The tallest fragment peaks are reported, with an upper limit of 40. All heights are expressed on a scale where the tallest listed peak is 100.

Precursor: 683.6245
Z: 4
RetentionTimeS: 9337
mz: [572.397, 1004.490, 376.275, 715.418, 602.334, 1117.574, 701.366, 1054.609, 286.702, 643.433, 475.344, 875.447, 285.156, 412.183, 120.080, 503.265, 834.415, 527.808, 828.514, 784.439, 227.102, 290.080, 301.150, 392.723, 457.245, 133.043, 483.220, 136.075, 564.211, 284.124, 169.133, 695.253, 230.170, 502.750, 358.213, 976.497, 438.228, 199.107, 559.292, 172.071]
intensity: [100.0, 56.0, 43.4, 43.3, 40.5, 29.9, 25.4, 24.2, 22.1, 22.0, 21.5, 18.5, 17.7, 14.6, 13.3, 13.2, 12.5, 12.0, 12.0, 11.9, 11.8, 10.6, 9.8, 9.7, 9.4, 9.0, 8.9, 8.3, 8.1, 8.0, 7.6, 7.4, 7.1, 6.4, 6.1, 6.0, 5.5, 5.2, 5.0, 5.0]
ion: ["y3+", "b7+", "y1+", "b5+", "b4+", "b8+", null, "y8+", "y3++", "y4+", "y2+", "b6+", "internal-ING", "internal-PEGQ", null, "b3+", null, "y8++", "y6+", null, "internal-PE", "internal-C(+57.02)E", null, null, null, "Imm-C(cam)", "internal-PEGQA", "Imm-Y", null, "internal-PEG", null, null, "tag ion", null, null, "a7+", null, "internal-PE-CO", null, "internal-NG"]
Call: (+229.16)-DGTVLC(+57.02)ELINGLYPEGQAPVK(+229.16) (prob. 99%)
Theoretical neutral mass: 2730.4668 Da
Mass error: +0.8 ppm
Matched intensity: 81%
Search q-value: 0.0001
Species: Felis catus
Observed mass: 2730.469 Da
Order not fixed by the main ion series: D1-T3, I9-Y13, P14-E15, G16-Q17

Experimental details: Sample source (organism): Felis catus. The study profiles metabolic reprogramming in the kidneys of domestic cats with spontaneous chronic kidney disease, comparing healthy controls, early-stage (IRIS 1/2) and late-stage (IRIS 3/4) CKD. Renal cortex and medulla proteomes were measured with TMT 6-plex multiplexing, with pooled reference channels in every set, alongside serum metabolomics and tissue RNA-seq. Recorded for this sample: material: kidney medulla. Digest: trypsin. The instrument used was Orbitrap Fusion Lumos.